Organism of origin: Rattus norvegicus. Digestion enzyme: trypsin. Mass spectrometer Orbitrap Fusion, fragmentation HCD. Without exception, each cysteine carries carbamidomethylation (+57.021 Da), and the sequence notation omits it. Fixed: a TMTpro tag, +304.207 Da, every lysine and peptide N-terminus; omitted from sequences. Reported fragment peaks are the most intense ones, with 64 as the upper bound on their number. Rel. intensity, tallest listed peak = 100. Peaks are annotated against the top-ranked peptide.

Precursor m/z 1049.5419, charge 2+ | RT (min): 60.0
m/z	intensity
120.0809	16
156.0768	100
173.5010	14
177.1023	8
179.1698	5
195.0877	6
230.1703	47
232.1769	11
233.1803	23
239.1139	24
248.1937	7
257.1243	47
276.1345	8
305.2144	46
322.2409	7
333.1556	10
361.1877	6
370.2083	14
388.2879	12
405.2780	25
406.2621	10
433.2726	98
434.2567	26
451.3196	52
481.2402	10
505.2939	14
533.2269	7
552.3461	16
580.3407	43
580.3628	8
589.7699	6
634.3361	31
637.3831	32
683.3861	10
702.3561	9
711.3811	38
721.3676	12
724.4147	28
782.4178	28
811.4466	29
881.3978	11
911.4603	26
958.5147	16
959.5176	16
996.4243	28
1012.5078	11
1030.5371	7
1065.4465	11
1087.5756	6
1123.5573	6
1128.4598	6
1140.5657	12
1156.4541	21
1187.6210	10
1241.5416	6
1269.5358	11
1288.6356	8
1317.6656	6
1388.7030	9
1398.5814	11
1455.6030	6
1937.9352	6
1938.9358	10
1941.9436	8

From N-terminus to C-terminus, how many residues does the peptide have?
13 amino acid residues.

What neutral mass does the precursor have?
2097.069 Da, calculated as (m/z − 1.00728) × 2.

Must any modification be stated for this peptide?
Negative.

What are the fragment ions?
120.08 [immonium F]; 276.13 [int QF]; 305.21 [tag ion]; 405.28 [a1]; 433.27 [b1]; 451.32 [y1]; 552.35 [a2]; 580.34 [b2]; 580.36 [y2]; 637.38 [y3]; 683.39 [a3]; 711.38 [b3]; 724.41 [y4]; 782.42 [b4]; 811.45 [y5]; 911.46 [b5]; 958.51 [y6]; 959.52 [y6 isotope]; 1012.51 [b6]; 1140.57 [b7]; 1187.62 [y8]

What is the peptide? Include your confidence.
QFMAETQFSSGEK
Probability: 0.99

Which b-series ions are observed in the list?
b1, b2, b3, b4, b5, b6 and b7.

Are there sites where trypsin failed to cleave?
There are none.